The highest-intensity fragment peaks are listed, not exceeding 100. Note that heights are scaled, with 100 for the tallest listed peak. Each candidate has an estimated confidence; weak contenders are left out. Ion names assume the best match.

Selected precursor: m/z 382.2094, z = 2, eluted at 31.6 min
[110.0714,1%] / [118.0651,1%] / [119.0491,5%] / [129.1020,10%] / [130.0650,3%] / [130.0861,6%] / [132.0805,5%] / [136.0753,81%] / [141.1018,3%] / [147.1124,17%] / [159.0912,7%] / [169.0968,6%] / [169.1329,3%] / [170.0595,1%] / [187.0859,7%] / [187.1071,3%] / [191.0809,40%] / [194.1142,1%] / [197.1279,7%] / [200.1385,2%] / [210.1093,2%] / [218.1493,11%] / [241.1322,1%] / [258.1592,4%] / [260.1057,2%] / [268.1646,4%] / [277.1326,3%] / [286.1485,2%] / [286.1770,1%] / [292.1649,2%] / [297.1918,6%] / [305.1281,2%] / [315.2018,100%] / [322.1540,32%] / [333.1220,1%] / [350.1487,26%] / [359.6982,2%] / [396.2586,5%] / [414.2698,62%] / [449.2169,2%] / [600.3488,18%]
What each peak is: 147.1124 y(1), 218.1493 y(2), 315.2018 y(3), 414.2698 y(4), 600.3488 y(5), 350.1487 b(2), 449.2169 b(3), 129.1020 y(1)-H2O, 130.0861 y(1)-NH3, 200.1385 y(2)-H2O, 297.1918 y(3)-H2O, 396.2586 y(4)-H2O, 292.1649 y(5)-NH3++, 322.1540 a(2), 141.1018 int. PA-CO, 169.0968 int. PA, 169.1329 int. VP-CO, 197.1279 int. VP, 268.1646 int. VPA, 136.0753 imm. Y, 159.0912 imm. W
Putative IDs:
1) YWVPAK (very strong)
Mods: none | Elemental formula: C39H54N8O8 | Mass error: -2.9 ppm | Share of listed intensity explained: 82% | Protein: Acyl-coenzyme A thioesterase 8 (ACOT8, O14734) | Residues: 47-52 | Protein's organism: Homo sapiens | Precursor neutral mass: 762.404 Da

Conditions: The sample was obtained from Homo sapiens. Method used for fragmentation: HCD.